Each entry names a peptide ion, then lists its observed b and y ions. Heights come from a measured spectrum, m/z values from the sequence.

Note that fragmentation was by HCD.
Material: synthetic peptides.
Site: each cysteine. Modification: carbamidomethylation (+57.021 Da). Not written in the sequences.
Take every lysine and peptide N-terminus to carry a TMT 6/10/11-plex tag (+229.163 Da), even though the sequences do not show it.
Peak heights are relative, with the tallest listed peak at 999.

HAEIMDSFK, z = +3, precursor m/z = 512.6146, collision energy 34
184.118 10 b1^2
219.637 40 b2^2
262.176 50 y2^2
284.158 490 b3^2
340.700 320 b4^2
367.229 160 b1
376.276 779 y1
406.220 20 b5^2
438.266 150 b2
463.734 180 b6^2
507.250 30 b7^2
523.344 480 y2
567.309 999 b3
610.376 420 y3
680.393 470 b4
725.403 360 y4
811.433 60 b5
856.444 130 y5
926.460 60 b6
969.528 20 y6
1013.492 30 b7

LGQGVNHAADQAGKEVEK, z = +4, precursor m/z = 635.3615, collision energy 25
468.267 599 b7^2
503.785 699 b8^2
505.318 100 y2
539.304 300 b9^2
574.358 200 y6^2
580.993 200 y12^3
596.817 300 b10^2
609.877 200 y7^2
660.847 100 b11^2
673.906 200 y8^2
684.424 100 b5
731.419 400 y9^2
766.938 999 y10^2
798.467 300 b6
802.456 599 y11^2

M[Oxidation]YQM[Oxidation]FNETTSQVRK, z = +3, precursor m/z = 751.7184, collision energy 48
266.692 30 y2^2
376.276 999 y1
377.206 240 b1
380.256 150 y4^2
423.772 270 y5^2
474.295 220 y6^2
524.819 170 y7^2
532.377 60 y2
540.269 100 b2
631.445 50 y3
646.362 40 y9^2
668.328 100 b3
719.896 70 y10^2
759.504 30 y4
846.536 70 y5
947.584 90 y6
1048.631 90 y7
1177.674 50 y8
1291.717 60 y9

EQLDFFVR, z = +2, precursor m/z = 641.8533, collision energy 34
175.119 450 y1
274.187 40 y2
359.213 170 b1
421.256 40 y3
487.271 130 b2
568.324 929 y4
600.355 70 b3
683.351 60 y5
715.382 999 b4
796.435 50 y6
862.451 340 b5
924.494 130 y7
1009.519 270 b6
1108.588 120 b7

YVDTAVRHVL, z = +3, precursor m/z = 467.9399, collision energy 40
132.102 90 y1
231.170 80 y2
347.722 10 y6^2
368.229 70 y3
393.234 699 b1
492.302 360 b2
517.795 999 b7^2
524.330 130 y4
586.325 140 b8^2
607.329 909 b3
623.399 200 y5
694.436 160 y6
708.377 200 b4
779.414 260 b5
795.484 60 y7
878.482 140 b6
910.510 40 y8
1009.579 10 y9
1034.583 40 b7